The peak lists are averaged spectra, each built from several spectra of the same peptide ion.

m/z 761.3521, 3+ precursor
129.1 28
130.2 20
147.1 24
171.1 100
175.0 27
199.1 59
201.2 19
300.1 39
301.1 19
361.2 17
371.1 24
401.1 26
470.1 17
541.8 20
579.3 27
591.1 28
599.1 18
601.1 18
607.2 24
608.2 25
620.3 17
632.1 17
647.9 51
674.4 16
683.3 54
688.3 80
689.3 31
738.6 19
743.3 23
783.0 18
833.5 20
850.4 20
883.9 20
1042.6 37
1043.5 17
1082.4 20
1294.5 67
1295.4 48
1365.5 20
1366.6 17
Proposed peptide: VVTSETTAQAPDGEAHPDDVDK - almost certain, 99%
PTMs: none | Elemental formula: C94H148N26O40 | Calculated monoisotopic mass: 2281.0346 Da | Bonds covered: 13 of 21
Labelled peaks: 129.1 y1-H2O | 147.1 y1 | 171.1 a2 | 199.1 b2 | 300.1 b3 | 361.2 y3 | 541.8 y10^2 | 591.1 y5 | 599.1 y11^2 | 601.1 b12^2 | 620.3 b13-H2O^2 | 647.9 y12^2 | 674.4 y13-H2O^2 | 683.3 y13^2 | 688.3 y6 | 689.3 y6+i | 783.0 y15^2 | 833.5 y16^2 | 883.9 y17^2 | 1042.6 y20^2 | 1082.4 y10 | 1294.5 y12 | 1295.4 y12+i | 1365.5 y13 | 1366.6 y13+i

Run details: Material from Zea mays was analysed. Fragmented using HCD. Expect fragment mass errors of up to 0.5 m/z.